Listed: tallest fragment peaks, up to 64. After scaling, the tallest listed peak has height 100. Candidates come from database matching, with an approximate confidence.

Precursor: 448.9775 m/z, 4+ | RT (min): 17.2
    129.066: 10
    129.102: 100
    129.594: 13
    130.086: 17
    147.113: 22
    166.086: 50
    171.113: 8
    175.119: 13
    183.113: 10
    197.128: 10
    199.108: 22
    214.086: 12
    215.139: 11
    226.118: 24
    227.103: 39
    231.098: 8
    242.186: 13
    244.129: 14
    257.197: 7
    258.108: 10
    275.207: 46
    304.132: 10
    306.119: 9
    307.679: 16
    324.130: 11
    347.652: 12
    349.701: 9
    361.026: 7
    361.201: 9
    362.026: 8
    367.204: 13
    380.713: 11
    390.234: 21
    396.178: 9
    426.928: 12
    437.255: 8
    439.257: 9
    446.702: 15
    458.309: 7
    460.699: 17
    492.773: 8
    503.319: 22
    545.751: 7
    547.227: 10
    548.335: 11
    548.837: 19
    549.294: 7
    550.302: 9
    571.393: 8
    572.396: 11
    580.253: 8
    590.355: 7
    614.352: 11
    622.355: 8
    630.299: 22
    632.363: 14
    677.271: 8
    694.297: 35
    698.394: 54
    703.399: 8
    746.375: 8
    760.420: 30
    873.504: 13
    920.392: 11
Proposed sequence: FM(+15.99)RENPEIGAELDKK, 0.99
Formula: C77H125N21O26S
Mass error: -0.9 ppm
Share of listed intensity explained: 53%
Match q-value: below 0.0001
Protein: Protein RecA (recA, B6ENH8)
Species: Aliivibrio salmonicida
Ion assignments: {"147.113": "y1", "275.207": "y2", "390.234": "y3", "503.319": "y4", "632.363": "y5", "703.399": "y6", "760.420": "y7", "380.713": "y7(2+)", "873.504": "y8", "437.255": "y8(2+)", "550.302": "y10(2+)", "367.204": "y10(3+)", "580.253": "b4", "694.297": "b5", "347.652": "b5(2+)", "396.178": "b6(2+)", "920.392": "b7", "460.699": "b7(2+)", "545.751": "b9(2+)", "129.102": "y1-18", "130.086": "y1-17", "257.197": "y2-18", "129.594": "y2-17(2+)", "614.352": "y5-18", "307.679": "y5-18(2+)", "492.773": "y9-18(2+)", "630.299": "b5-64", "677.271": "b5-17", "258.108": "int(GAE)", "547.227": "int(M(+15.99)REN)"}

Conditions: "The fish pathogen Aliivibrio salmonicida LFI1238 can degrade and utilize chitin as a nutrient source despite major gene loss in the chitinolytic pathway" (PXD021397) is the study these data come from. Organism of origin: Aliivibrio salmonicida LFI1238. Recorded for this sample: strain: LFI1238; medium: minimal medium with 1% beta-chitin as sole carbon source; time: mid-exponential phase. Protease used: trypsin. Run on Q Exactive, fragmented with HCD.